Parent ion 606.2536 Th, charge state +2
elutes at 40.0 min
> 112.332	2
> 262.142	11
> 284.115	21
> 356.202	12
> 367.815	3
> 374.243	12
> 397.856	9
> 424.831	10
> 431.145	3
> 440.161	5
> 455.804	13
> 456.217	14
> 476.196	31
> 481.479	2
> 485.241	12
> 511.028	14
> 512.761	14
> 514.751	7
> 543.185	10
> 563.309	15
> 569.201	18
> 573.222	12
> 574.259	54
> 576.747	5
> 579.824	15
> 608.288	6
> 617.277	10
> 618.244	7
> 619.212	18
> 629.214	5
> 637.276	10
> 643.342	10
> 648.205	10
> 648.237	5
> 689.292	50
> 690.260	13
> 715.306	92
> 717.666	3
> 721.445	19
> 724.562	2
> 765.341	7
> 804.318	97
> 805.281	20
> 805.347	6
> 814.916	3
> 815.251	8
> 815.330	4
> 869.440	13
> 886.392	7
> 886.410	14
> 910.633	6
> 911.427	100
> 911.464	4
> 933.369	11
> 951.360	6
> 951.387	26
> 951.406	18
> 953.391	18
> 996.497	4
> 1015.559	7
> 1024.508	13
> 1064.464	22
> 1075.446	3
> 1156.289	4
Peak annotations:
262.142 → y2
476.196 → y7 2+
543.185 → internal-DY(+79.97)LA
574.259 → precursor-CH4SO 2+
619.212 → internal-LFDY(+79.97)
689.292 → y5
804.318 → y6
933.369 → y7-H2O
951.387 → y7
1064.464 → y8
Top candidate: M(+15.99)LFDY(+79.97)LADK (0.95)
PTMs: oxidation on M1 and phosphorylation on Y5 | Formula: C52H79N10O19PS | Calculated monoisotopic mass: 1210.4981 Da | Error: -4.5 ppm | Intensity explained: 33% | Protein match: Eukaryotic translation initiation factor 3 subunit E (EIF3E, P60228) | Location: 112-120 | Protein's organism: Homo sapiens | Precursor neutral mass: 1210.493 Da | Order not fixed by the main ion series: Y5-A7, D8-K9

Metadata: Taxon: Homo sapiens. Experimental condition: strain: HEK293T; material: cell lysate; extract: TiO2 phosphopeptide enrichment. The digestion used trypsin.